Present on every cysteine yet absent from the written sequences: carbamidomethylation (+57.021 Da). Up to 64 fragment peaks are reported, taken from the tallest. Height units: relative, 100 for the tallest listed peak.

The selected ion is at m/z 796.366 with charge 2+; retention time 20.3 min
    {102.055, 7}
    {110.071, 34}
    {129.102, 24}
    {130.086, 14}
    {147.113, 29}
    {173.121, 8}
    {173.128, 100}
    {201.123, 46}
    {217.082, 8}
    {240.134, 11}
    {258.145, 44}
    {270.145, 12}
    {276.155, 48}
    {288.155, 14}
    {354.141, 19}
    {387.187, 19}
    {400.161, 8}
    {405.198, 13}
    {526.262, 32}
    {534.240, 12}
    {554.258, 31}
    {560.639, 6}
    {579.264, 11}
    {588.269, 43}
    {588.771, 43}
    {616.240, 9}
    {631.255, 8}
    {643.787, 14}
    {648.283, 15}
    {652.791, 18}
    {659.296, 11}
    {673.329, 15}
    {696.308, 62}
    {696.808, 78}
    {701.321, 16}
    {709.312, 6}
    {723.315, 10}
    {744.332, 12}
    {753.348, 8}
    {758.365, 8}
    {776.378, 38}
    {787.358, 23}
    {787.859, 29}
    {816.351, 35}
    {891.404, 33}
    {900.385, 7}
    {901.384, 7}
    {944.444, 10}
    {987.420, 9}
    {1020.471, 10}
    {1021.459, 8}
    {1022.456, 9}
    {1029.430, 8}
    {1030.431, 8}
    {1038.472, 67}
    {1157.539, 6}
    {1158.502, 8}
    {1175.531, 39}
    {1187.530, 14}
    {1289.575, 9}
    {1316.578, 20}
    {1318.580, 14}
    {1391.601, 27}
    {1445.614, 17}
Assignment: SISEHFDKNEEEK (secure)
Modified residues: none; Calculated mass: 1590.7162 Da; Neutral mass: 1590.717 Da
Fragment assignments: 147.11 [y1]; 276.16 [y2]; 405.20 [y3]; 534.24 [y4]; 648.28 [y5]; 776.38 [y6]; 891.40 [y7]; 1038.47 [y8]; 1175.53 [y9]; 588.27 [y9(2+)]; 652.79 [y10(2+)]; 1391.60 [y11]; 696.31 [y11(2+)]; 201.12 [b2]; 288.16 [b3]; 554.26 [b5]; 701.32 [b6]; 816.35 [b7]; 944.44 [b8]; 1187.53 [b10]; 1316.58 [b11]; 1445.61 [b12]; 723.32 [b12(2+)]; 129.10 [y1-H2O]; 130.09 [y1-NH3]; 258.15 [y2-H2O]; 387.19 [y3-H2O]; 631.26 [y5-NH3]; 758.37 [y6-H2O]; 1020.47 [y8-H2O]; 1158.50 [y9-NH3]; 579.26 [y9-H2O(2+)]; 643.79 [y10-H2O(2+)]; 744.33 [y12-NH3(2+)]; 270.15 [b3-H2O]; 173.13 [a2]; 526.26 [a5]; 673.33 [a6]; 787.36 [p-H2O(2+)]; 217.08 [SE internal]; 354.14 [SEH internal]; 400.16 [HFD internal]; 102.06 [imm E]; 110.07 [imm H]; 588.77 [y9(2+) M+1]; 696.81 [y11(2+) M+1]; 787.86 [p-H2O(2+) M+1]

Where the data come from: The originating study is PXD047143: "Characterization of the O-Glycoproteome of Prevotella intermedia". Species: Prevotella intermedia ATCC 25611 = DSM 20706. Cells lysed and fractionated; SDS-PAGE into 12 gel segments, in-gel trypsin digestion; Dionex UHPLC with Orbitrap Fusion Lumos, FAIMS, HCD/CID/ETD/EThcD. Sample details: strain: ATCC 25611. The protease used was trypsin. The mass spectrometer was Orbitrap Fusion Lumos.